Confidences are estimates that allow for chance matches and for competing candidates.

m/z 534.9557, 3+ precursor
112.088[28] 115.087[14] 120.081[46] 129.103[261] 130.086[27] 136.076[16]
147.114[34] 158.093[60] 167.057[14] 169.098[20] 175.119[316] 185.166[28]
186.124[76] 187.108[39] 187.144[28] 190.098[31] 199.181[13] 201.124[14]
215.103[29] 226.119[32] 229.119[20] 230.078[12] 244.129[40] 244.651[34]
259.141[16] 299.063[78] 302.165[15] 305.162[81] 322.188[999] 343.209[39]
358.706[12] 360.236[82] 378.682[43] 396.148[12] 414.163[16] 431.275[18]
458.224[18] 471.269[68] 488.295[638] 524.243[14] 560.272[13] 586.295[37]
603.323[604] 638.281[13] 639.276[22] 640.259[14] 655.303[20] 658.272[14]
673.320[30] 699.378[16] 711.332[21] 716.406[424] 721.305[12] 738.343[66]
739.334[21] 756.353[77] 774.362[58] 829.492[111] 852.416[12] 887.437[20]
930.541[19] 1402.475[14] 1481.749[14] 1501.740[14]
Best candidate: VDKDNTTIIDGAGKR, 99%
Chemical formula: C66H115N21O25
Calculated monoisotopic mass: 1601.8373 Da
Precursor error: +5.0 ppm
Share of listed intensity explained: 59%
Cleavages seen: 10 of 14
Protein match: Chaperonin GroEL (groL, A0A0B7GQ81)
Residues: 324-338
Measured neutral mass: 1601.845 Da
Fragment assignments: 112.088 -> immonium R-NH3, 158.093 -> y1-NH3+, 175.119 -> y1+, 186.124 -> internal-GK, 187.108 -> a2+, 201.124 -> internal-ID-CO, 215.103 -> b2+, 229.119 -> internal-ID, 230.078 -> internal-DN, 244.129 -> internal-DK, 244.651 -> y5++, 302.165 -> y6++, 343.209 -> y3-NH3+, 358.706 -> y7++, 360.236 -> y3+, 378.682 -> b7-H2O++, 431.275 -> y4+, 458.224 -> b4+, 471.269 -> y5-NH3+, 488.295 -> y5+, 586.295 -> y6-NH3+, 603.323 -> y6+, 655.303 -> b6-H2O+, 673.320 -> b6+, 699.378 -> y7-NH3+, 716.406 -> y7+, 756.353 -> b7-H2O+, 774.362 -> b7+, 829.492 -> y8+, 930.541 -> y9+

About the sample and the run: Recorded for this sample: material: cell pellet. Proteolytic enzyme: trypsin. Instrument for these spectra: Q Exactive.